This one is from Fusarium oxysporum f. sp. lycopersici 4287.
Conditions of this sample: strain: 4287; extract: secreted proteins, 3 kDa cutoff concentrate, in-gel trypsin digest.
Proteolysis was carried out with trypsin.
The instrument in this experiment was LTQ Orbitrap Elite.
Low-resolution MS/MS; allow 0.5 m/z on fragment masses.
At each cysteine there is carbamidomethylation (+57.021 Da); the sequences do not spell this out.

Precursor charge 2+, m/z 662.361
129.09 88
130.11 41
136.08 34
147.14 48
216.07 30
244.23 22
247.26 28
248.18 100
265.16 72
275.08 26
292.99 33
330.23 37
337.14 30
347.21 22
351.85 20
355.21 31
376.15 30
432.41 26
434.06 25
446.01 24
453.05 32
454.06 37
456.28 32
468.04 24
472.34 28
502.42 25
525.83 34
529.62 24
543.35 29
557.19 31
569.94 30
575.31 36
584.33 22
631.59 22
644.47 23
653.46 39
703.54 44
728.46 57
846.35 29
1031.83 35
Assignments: 147.14 = y1+ +K, 248.18 = y2+ +T, 347.21 = y3+ +V, 575.31 = y5+ +DL, 703.54 = y6+ +K, 1031.83 = y9+ +TNI, 292.99 = b2+ +EY, 129.09 = y1-H2O+, 275.08 = b2-H2O+, 376.15 = b3-H2O+, 846.35 = b7-H2O+, 265.16 = a2+, 653.46 = parent-H2O++, 136.08 = imm. Y
Putative IDs:
#1 EYTNIKDLVTK (very high, 99%)
Modified residues: none
Elemental formula: C59H98N14O20
Intensity explained: 45%
Cleavages seen: 6 of 10
Protein: ribonuclease T2 (FOXG_12372, A0A0J9VQE0)
Observed mass: 1322.707 Da
Order taken from the database: E1-Y2, T3-I5, D7-L8